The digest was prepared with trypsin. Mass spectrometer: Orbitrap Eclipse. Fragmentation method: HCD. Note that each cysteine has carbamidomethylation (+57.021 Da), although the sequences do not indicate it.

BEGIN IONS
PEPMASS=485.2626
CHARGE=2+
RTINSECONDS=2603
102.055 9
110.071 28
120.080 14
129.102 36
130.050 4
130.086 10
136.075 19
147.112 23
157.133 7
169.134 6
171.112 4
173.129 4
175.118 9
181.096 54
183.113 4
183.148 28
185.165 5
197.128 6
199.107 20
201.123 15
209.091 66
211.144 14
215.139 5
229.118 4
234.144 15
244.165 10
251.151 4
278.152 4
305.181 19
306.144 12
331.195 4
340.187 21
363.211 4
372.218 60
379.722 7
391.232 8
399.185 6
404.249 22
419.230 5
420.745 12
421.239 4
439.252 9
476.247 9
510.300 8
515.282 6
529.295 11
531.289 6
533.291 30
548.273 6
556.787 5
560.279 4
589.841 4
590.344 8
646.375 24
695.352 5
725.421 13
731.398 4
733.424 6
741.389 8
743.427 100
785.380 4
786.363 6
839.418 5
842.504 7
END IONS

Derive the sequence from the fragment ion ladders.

Precursor m/z 485.2626 at 2+ works out to 968.511 Da neutral mass.

Reading from the C-terminal end, the y series starts at water plus a proton (19.018):
y1 147.112: +128.094 = K
y2 234.144: +87.032 = S
y3 305.181: +71.037 = A
y4 404.249: +99.068 = V
y5 533.291: +129.042 = E
y6 646.375: +113.084 = L/I
y7 743.427: +97.052 = P
Between the last y ion and the whole peptide (MH+): 226.09 = possibly E + P

So far the sequence reads <226.09>PLEVASK, with masses in place of the unread parts. I and L are not distinguished.

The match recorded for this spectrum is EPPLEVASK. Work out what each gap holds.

226.09 Da is EP, whose residues add up to 226.095.
Whole peptide: calculated 968.518 Da, measured 968.511.

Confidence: 99%
Identified fragments: 102.055 a1, 129.102 y1-H2O, 130.086 y1-NH3, 147.112 y1, 171.112 int(VA), 183.148 int(PL-CO), 199.107 a2, 201.123 int(EV-CO), 209.091 b2-H2O, 211.144 int(PL), 229.118 int(EV), 234.144 y2, 305.181 y3, 306.144 b3-H2O, 340.187 int(PLE), 363.211 y7-H2O²⁺, 372.218 y7²⁺, 404.249 y4, 419.230 b4-H2O, 420.745 y8²⁺, 439.252 int(PLEV), 515.282 y5-H2O, 533.291 y5, 548.273 b5-H2O, 646.375 y6, 725.421 y7-H2O, 743.427 y7